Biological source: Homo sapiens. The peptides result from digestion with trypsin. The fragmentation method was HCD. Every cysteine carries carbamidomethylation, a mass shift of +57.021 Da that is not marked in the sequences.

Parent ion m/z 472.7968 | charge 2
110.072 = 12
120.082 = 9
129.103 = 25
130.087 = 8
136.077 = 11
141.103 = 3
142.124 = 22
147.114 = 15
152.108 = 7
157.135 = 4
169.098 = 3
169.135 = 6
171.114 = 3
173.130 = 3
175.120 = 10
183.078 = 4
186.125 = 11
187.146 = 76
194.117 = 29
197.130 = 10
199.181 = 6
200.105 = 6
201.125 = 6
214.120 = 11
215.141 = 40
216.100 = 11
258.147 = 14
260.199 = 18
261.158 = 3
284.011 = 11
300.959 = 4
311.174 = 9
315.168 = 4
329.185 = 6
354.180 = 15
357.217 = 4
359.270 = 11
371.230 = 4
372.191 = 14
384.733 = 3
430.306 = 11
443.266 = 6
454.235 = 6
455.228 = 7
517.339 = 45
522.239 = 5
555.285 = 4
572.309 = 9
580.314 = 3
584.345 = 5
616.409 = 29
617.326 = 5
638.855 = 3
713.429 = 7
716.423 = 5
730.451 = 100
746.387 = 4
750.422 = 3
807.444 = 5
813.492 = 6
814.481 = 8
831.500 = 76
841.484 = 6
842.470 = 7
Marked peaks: 730.45 y(7) | 831.50 y(8) | 187.15 a(2) | 517.34 y(5) | 215.14 b(2) | 616.41 y(6) | 129.10 y(1)-H2O | 260.20 y(2) | 147.11 y(1) | 372.19 internal NVSA | 258.15 internal VSA | 430.31 y(4) | 359.27 y(3) | 186.13 internal NV-CO | 214.12 internal NV | 216.10 internal TN | 197.13 b(2)-H2O | 311.17 b(3)-H2O | 130.09 y(1)-NH3 | 814.48 y(8)-NH3 | 713.43 y(7)-NH3 | 329.19 b(3) | 813.49 y(8)-H2O | 315.17 internal TNV | 357.22 y(7)-NH3^2 | 371.23 internal SAVI | 171.11 internal AV
First choice: ITNVSAVIK (confidence 0.99)
Modifications: none
Intensity explained: 69%
Stretches of unproven order: none